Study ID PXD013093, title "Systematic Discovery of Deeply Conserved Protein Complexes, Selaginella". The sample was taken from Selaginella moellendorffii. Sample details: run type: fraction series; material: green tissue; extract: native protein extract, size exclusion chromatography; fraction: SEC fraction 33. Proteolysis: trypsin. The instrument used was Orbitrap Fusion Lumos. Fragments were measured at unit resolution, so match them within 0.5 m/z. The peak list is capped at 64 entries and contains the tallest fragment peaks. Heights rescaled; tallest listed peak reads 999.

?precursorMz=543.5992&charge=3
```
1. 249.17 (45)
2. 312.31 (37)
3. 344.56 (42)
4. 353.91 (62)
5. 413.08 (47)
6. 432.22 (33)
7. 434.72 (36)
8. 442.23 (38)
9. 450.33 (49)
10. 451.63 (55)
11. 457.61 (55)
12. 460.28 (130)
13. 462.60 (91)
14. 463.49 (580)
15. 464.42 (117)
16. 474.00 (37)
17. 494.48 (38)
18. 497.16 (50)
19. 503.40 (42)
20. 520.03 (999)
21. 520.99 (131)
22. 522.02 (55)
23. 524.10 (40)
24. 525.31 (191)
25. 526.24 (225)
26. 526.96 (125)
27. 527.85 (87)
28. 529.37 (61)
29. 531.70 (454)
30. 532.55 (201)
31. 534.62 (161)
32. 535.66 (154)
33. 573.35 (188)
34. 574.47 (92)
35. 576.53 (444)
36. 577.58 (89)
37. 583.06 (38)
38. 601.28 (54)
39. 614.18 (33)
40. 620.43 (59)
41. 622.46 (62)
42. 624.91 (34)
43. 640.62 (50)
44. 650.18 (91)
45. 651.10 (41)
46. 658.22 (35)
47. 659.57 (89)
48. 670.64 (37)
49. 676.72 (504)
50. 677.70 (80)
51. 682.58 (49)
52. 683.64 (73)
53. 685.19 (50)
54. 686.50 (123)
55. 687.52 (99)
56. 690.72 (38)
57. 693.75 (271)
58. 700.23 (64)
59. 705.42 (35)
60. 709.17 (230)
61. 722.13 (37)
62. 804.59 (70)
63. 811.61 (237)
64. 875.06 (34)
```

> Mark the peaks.
m/z 312.31: y2 +HR
m/z 463.49: y7^2
m/z 520.03: y8^2 +I
m/z 576.53: y9^2 +L
m/z 693.75: y11^2 +SF
m/z 659.57: b11^2
m/z 460.28: b4-18
m/z 573.35: b5-18 or y4-17
m/z 650.18: y10^2 or b11-18^2

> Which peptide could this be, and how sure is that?
ENSFLITHPYDHR (99%)

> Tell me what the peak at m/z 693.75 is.
That peak, m/z 693.75, is y11^2: the last 11 residues (SFLITHPYDHR), charge 2+.

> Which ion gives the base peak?
m/z 520.03: y8^2, the last 8 residues (ITHPYDHR), charge 2+.